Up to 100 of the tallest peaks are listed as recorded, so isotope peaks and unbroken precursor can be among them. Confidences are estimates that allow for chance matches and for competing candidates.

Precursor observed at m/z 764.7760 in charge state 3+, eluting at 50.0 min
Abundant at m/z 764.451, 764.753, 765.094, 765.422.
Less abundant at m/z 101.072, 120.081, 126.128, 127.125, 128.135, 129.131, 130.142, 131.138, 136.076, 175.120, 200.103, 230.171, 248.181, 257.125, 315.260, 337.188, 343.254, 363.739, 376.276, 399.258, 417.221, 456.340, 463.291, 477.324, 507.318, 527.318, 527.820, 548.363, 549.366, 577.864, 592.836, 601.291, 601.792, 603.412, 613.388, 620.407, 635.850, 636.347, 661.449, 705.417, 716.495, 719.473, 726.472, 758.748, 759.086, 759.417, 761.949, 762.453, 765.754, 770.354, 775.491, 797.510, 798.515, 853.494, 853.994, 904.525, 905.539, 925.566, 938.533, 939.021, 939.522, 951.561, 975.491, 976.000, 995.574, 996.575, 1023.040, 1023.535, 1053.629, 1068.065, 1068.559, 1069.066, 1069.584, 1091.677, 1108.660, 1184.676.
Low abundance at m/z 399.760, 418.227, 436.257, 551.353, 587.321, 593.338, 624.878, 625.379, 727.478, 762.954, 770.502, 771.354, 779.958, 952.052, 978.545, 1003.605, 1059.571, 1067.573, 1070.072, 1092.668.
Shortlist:
* [TMT6plex]-VVGQLAQQMIGYNLATK[TMT6plex], probability 99%
Modifications: a TMT 6/10/11-plex tag on the N-terminus and a TMT 6/10/11-plex tag on K17
Mass error: -0.7 ppm
Cleavages seen: 12 of 16
Protein match: Succinate--CoA ligase [GDP-forming] subunit beta, mitochondrial (Suclg2, A0A8I6AHY6)
Taxon: Rattus norvegicus
Fragment annotation: 376.276 y1, 477.324 y2, 548.363 y3, 661.449 y4, 775.491 y5, 995.574 y7, 1108.660 y8, 613.388 b4, 726.472 b5, 797.510 b6, 925.566 b7, 1053.629 b8, 1184.676 b9, 978.545 y7-NH3, 101.072 imm(Q), 136.076 imm(Y), 230.171 cleaved tag, 126.128 tag reporter, 127.125 tag reporter, 128.135 tag reporter, 129.131 tag reporter, 130.142 tag reporter, 131.138 tag reporter, 549.366 y3 iso1, 727.478 b5 iso1, 798.515 b6 iso1, 996.575 y7 iso1

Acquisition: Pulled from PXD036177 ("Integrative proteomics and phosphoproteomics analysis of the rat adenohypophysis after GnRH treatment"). The origin of the sample is Rattus norvegicus. The study asks how gonadotropin-releasing hormone (GnRH) stimulation changes protein abundance and protein phosphorylation in the rat adenohypophysis, in relation to FSH synthesis and secretion. Male rats received a GnRH analog (gonadorelin) or served as negative controls, three pooled replicates per group. Samples were TMT-labelled, combined, fractionated by high-pH HPLC and analysed for the proteome and an IMAC-enriched phosphoproteome. Recorded for this sample: material: adenohypophysis; multiplexed conditions: negative control and GnRH (gonadorelin) treated. Enzymatic digestion was performed using trypsin. Instrument and fragmentation method: Q Exactive HF, HCD.